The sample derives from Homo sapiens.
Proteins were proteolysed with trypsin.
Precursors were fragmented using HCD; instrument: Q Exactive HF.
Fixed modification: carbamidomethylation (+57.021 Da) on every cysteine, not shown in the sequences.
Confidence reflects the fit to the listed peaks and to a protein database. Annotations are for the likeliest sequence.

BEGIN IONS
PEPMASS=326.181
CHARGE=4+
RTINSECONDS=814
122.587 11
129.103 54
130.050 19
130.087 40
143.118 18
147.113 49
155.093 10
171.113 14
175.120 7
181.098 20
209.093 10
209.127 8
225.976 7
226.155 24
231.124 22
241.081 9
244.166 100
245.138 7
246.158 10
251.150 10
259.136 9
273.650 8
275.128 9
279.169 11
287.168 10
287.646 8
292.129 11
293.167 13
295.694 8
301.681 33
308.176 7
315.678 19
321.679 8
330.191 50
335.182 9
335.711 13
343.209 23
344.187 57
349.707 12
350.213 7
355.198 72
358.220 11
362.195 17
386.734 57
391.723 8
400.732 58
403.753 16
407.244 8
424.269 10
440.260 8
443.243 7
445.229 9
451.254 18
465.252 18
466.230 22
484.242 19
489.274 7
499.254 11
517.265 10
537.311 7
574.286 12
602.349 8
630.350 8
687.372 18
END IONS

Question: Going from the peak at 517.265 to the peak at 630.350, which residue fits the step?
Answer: Gap: 113.085 | Match: leucine or isoleucine (L/I) | Residue mass: 113.084

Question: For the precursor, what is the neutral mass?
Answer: Subtract 1.00728 from the m/z and multiply the result by 4: 1300.695 Da.

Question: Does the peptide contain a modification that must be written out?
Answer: No, none to report.

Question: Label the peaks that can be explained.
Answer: y1 +K = 147.113, y2 +P = 244.166, y2^2+ = 122.587, y5^2+ +LEE = 308.176, b5 = 517.265, b5^2+ = 259.136, b6 +L = 630.350, b6^2+ = 315.678, b7 +G = 687.372, b7^2+ = 344.187, b8^2+ +L = 400.732, b9^2+ +E = 465.252, y1-18 = 129.103, y1-17 = 130.087, y2-18 = 226.155, y3-18 = 355.198, y4-18 = 484.242, b4-18 = 362.195, b5-18 = 499.254, b7-18^2+ = 335.182, b8-18^2+ = 391.723, p-18^4+ = 321.679, int(LG-28) = 143.118, int(LG) = 171.113, int(HL) = 251.150, int(HH) = 275.128, int(HHLG) = 445.229

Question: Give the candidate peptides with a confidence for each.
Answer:
1) GGKHHLGLEEPK (confidence 99%)

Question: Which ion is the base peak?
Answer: mz=244.166; ion=y2; description=the last 2 residues (PK), charge 1+

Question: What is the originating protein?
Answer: Insulin-like growth factor-binding protein 2 (IGFBP2, P18065), residues 205 to 216.

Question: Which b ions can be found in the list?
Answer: b5, b6, b7, b8 and b9.

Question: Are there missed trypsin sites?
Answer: 1, namely after K3.